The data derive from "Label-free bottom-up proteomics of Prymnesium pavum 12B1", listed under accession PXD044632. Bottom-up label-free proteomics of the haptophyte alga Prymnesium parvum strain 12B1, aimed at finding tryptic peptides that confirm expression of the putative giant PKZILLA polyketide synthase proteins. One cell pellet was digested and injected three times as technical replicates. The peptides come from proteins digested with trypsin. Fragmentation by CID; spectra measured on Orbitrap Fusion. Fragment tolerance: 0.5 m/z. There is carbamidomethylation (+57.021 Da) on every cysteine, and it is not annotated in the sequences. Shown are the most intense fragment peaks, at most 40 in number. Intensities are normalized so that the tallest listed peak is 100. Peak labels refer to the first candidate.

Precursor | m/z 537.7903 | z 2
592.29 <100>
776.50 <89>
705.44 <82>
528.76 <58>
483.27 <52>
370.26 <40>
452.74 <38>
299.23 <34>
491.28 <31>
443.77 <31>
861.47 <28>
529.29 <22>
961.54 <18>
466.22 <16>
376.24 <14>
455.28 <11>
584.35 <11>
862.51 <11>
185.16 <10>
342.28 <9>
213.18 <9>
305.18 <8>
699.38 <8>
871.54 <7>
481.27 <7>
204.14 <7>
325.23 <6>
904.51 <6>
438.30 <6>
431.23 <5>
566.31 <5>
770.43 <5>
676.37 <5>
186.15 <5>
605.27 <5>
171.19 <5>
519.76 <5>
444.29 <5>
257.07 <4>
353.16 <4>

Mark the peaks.
204.14 y2 +GK, 305.18 y3 +T, 376.24 y4 +A, 491.28 y5 +D, 592.29 y6 +T, 705.44 y7 +L, 776.50 y8 +A, 904.51 y9 +Q, 452.74 y9++, 961.54 y10 +G, 481.27 y10++, 171.19 b2 +LG, 299.23 b3 +Q, 370.26 b4 +A, 483.27 b5 +L, 584.35 b6 +T, 699.38 b7 +D, 770.43 b8 +A, 871.54 b9 +T, 353.16 b4-NH3, 466.22 b5-NH3, 566.31 b6-H2O, 342.28 a4, 455.28 a5, 528.76 prec-H2O++

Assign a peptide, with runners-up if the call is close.
LGQALTDATGK
Reliability: almost certain, 99%

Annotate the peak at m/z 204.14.
m/z 204.14 is labelled y2, which refers to the last 2 residues (GK), charge 1+.

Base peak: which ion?
The peak at m/z 592.29 comes from y6, that is, the last 6 residues (TDATGK), charge 1+.

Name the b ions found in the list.
b2, b3, b4, b5, b6, b7, b8 and b9.

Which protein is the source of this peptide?
Isocitrate dehydrogenase (NADP(+)) (AB1Y20_004663, A0AB34IZW7), residues 643 to 653.